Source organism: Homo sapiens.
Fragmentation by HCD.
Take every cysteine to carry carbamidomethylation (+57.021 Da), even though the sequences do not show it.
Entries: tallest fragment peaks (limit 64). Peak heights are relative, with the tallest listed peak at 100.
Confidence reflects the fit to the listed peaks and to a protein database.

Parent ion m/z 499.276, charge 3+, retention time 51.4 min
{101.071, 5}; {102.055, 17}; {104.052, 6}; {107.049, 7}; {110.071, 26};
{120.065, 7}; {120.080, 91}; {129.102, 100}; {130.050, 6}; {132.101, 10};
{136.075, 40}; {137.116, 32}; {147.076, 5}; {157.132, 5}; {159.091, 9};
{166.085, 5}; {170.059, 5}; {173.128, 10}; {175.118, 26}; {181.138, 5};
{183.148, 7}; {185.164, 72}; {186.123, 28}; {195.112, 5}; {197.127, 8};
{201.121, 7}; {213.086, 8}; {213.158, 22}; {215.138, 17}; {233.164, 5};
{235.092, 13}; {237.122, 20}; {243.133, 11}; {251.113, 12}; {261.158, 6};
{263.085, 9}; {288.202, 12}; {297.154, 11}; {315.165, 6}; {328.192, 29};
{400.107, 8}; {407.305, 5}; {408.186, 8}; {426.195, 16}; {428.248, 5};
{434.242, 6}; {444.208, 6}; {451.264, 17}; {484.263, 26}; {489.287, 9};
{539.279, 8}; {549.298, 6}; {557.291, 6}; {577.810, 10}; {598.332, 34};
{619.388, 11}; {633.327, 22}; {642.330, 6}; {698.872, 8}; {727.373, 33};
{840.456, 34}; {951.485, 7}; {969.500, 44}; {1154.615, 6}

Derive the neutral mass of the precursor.
Result 1494.806 Da; calc: (m/z − 1.00728) × 3.

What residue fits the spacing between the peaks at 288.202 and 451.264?
The residue matching the gap of 163.062 is tyrosine (Y), residue mass 163.063.

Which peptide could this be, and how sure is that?
1) VLEGKELEFYLR (prob. 0.99)

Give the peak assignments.
imm E 102.055, imm F 120.080, imm Y 136.075, y1 175.118, a2 185.164, int(GK) 186.123, b2 213.158, int(LE-CO) 215.138, int(LE) 243.133, y2 288.202, int(EGK-H2O) 297.154, int(EGK) 315.165, int(LEGK) 428.248, y3-NH3 434.242, int(EGKE) 444.208, y3 451.264, y8++ 549.298, y9++ 577.810, y4 598.332, y10-H2O++ 633.327, y10++ 642.330, y11++ 698.872, y5 727.373, y6 840.456, y7-H2O 951.485, y7 969.500, y9 1154.615

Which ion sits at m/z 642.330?
What appears at m/z 642.330 is y10++, namely the last 10 residues (EGKELEFYLR), charge 2+.

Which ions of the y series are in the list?
y1, y2, y3, y4, y5, y6, y7, y8, y9, y10 and y11.

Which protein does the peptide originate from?
Small ribosomal subunit protein eS8 (RPS8, P62241), residues 189 to 200.

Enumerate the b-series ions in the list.
b2.